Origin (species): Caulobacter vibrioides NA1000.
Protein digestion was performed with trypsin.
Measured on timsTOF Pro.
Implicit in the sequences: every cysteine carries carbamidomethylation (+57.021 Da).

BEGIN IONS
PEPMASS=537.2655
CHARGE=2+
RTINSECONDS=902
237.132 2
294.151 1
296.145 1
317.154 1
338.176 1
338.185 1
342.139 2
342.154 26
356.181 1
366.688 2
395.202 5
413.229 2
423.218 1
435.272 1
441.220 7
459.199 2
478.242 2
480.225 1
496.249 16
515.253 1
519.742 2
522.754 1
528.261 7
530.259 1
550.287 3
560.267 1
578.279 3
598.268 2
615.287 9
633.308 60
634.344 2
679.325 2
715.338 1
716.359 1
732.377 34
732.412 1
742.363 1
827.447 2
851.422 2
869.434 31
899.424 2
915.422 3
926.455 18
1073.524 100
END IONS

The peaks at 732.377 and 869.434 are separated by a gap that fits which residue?
They sit 137.057 apart, and that matches histidine (H) (residue mass 137.059).

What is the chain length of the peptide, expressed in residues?
Peptide length = 9 residues.

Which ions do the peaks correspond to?
338.185 -> y2, 395.202 -> y3, 496.249 -> y4, 633.308 -> y5, 317.154 -> y5^2, 732.377 -> y6, 366.688 -> y6^2, 869.434 -> y7, 926.455 -> y8, 342.154 -> b3, 441.220 -> b4, 578.279 -> b5, 679.325 -> b6, 899.424 -> b8, 478.242 -> y4-H2O, 715.338 -> y6-NH3, 851.422 -> y7-H2O, 423.218 -> b4-H2O, 560.267 -> b5-H2O, 413.229 -> a4, 550.287 -> a5, 528.261 -> p-H2O^2, 1073.524 -> p, 237.132 -> int HV, 459.199 -> int HTGY

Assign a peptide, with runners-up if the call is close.
FGHVHTGYR [0.99]